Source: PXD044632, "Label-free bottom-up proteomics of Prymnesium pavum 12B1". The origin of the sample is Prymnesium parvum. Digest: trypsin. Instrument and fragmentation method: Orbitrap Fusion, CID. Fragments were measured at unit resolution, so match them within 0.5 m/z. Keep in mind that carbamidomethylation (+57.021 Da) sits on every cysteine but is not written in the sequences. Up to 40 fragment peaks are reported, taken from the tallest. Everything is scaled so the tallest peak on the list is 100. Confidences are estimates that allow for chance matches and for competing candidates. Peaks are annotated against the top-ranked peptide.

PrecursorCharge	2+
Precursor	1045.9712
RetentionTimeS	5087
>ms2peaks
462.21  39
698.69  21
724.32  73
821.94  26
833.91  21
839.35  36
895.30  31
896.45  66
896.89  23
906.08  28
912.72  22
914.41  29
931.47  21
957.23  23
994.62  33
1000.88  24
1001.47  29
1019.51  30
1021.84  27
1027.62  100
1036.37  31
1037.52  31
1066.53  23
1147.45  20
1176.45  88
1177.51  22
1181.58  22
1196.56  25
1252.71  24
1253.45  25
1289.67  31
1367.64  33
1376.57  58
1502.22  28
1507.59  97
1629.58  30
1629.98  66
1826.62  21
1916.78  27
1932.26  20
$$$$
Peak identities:
y4	462.21
y6	724.32
y7	839.35
y16²⁺	896.45
y10	1176.45
y10 isotope	1177.51
b11	1181.58
b12	1252.71
y11	1289.67
b13	1367.64
y12	1376.57
y13	1507.59
b15	1629.58
b18	1916.78
Peptide: LADNGIMSIEHADFDGTER, 99%
Mods: none; Calculated mass: 2089.9375 Da; Mass error: -4.6 ppm; Bonds covered: 10 of 18; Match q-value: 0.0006; Protein match: CCT-beta (AB1Y20_021935, A0AB34JHG8)